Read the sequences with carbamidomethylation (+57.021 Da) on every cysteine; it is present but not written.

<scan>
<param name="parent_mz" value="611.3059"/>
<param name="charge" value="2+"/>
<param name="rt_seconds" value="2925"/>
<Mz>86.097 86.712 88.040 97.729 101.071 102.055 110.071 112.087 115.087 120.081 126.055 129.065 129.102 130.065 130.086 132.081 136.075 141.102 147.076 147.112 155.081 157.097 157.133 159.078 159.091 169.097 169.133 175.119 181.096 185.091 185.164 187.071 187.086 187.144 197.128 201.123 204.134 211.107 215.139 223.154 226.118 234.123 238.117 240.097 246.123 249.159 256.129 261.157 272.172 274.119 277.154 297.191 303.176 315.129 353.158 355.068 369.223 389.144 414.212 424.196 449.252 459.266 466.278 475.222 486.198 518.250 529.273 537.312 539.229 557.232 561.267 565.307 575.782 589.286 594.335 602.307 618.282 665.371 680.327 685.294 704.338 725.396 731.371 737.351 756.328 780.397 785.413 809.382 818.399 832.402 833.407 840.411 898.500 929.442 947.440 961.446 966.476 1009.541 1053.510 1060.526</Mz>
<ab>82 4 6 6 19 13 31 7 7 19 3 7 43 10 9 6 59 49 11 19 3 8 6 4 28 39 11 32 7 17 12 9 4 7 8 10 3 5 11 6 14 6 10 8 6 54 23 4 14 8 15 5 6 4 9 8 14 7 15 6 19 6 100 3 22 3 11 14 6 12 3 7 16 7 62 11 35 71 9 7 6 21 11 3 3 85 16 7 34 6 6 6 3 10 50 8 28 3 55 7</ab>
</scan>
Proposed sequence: APSWDAGAPPPR (0.99)
PTMs: none; Chemical formula: C55H80N16O16; Precursor mass error: +2.8 ppm; Explained intensity: 50%; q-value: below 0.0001; Protein match: G protein-regulated inducer of neurite outgrowth 1 (Gprin1, Q3UNH4); Protein's organism: Mus musculus; Precursor neutral mass: 1220.597 Da; Residues the ladder does not order: none
Peak labels:
175.119	y1
272.172	y2
369.223	y3
466.278	y4
537.312	y5
594.335	y6
665.371	y7
780.397	y8
966.476	y9
1053.510	y10
575.782	y11^2
169.097	b2
256.129	b3
557.232	b5
685.294	b7
756.328	b8
449.252	y4-NH3
518.250	y10-H2O^2
238.117	b3-H2O
424.196	b4-H2O
539.229	b5-H2O
141.102	a2
101.071	internal AG-CO
129.065	internal AG
157.097	internal PS-CO
159.078	internal DA-CO
185.091	internal PS
187.071	internal DA
226.118	internal GAP
246.123	internal SW-CO
274.119	internal SW
315.129	internal DAGA
389.144	internal SWD
486.198	internal PSWD
88.040	imm D
112.087	imm R-NH3
159.091	imm W

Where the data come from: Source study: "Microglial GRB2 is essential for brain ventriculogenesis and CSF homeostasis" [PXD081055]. Source organism: Mus musculus. Conditions of this sample: material: whole brain; genotype: microglia-specific Grb2 knockout (Cx3cr1-Cre Grb2 fl/fl); health: hydrocephalus. Enzyme: trypsin. Instrument: Q Exactive Plus (fragmentation by HCD).